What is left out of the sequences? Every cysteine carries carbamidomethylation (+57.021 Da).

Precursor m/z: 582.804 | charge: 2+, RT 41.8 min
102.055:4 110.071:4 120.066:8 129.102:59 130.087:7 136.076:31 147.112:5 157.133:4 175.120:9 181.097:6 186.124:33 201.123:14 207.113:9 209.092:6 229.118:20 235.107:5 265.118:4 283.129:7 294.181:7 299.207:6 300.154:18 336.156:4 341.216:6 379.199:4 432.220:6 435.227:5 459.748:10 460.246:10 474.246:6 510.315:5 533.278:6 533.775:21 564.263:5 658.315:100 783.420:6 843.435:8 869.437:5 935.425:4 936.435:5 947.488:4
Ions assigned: 658.315 = y5+, 175.120 = y1+, 843.435 = y7+, 294.181 = a3+, 209.092 = b2+, 432.220 = y3+, 181.097 = a2+, 299.207 = int(LGK), 102.055 = imm E, 379.199 = b4+
ID: (-17.03)-QPLGKPEQER
Probability: 0.99
Elemental formula: C50H81N15O17 | Explained intensity: 33% | Bonds covered: 6 of 9 | Protein: Protein bassoon (Bsn, O88737) | Location: 253-262 | Species: Mus musculus | Neutral mass: 1163.593 Da

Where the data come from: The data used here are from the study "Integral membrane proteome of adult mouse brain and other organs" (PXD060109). The sample is from Mus musculus. Digestion protease: trypsin.